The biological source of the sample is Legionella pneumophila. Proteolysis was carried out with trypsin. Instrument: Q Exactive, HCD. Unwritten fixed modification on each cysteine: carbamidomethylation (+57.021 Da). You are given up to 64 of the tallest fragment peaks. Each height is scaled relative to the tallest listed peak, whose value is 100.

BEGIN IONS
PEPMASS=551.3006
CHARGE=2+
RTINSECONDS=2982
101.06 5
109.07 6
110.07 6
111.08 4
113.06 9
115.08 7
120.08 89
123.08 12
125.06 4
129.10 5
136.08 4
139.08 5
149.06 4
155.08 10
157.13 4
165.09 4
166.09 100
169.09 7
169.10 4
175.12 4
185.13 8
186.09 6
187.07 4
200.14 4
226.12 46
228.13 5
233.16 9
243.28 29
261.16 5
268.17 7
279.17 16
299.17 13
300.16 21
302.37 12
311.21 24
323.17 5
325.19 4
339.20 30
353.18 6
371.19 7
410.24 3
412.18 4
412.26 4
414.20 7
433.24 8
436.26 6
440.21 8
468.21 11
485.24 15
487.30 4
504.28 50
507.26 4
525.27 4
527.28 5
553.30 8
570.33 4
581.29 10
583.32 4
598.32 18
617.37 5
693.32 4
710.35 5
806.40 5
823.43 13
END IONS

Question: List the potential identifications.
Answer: ADLANIPGALF
Estimated probability: 99%

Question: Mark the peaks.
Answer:
166.09	y1 +F
279.17	y2 +L
504.28	y5 +PGA
617.37	y6 +I
187.07	b2 +AD
300.16	b3 +L
371.19	b4 +A
485.24	b5 +N
598.32	b6 +I
823.43	b9 +PGA
261.16	y2-H2O
353.18	b4-H2O
468.21	b5-NH3
581.29	b6-NH3
806.40	b9-NH3
570.33	a6
155.08	int PG
157.13	int LA-CO
185.13	int LA
186.09	int AN
200.14	int NI-CO
226.12	int PGA
228.13	int NI
268.17	int IPG
299.17	int LAN
325.19	int NIP
339.20	int IPGA
412.26	int LANI
414.20	int DLAN
120.08	imm(F)